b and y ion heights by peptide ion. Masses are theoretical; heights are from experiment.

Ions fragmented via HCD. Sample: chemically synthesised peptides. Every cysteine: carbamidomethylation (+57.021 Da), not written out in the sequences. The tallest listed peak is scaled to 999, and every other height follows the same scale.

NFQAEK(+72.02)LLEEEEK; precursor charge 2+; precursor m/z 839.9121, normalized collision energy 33
147.113 375 y_1
262.119 441 b_2
276.155 324 y_2
390.177 825 b_3
405.198 241 y_3
461.214 173 b_4
534.241 534 y_4
663.283 667 y_5
776.367 883 y_6
889.451 842 y_7
1089.567 502 y_8
1218.610 554 y_9
1289.647 999 y_10
1417.706 271 y_11

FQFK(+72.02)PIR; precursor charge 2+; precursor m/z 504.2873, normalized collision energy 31
175.119 181 y_1
276.134 377 b_2
288.203 28 y_2
293.190 15 y_4^2
312.163 11 b_4^2
366.724 51 y_5^2
385.256 489 y_3
423.203 44 b_3
430.753 19 y_6^2
585.372 205 y_4
623.319 14 b_4
720.372 4 b_5
732.440 999 y_5
860.499 75 y_6

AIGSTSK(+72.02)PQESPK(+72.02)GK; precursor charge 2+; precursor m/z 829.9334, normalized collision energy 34
147.113 101 y_1
185.128 67 b_2
204.134 57 y_2
242.150 51 b_3
329.182 20 b_4
359.193 15 b_7^2
404.250 35 y_3
471.748 44 y_8^2
501.303 364 y_4
571.806 36 y_9^2
588.335 347 y_5
717.378 103 y_6
845.436 34 y_7
942.489 999 y_8
1142.605 101 y_9
1229.637 141 y_10
1330.685 49 y_11
1474.738 63 y_13

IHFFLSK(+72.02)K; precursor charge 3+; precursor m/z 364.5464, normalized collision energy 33
147.113 179 y_1
217.634 13 y_3^2
251.150 832 b_2
347.229 240 y_2
398.219 999 b_3
434.261 545 y_3
545.287 74 b_4
547.345 64 y_4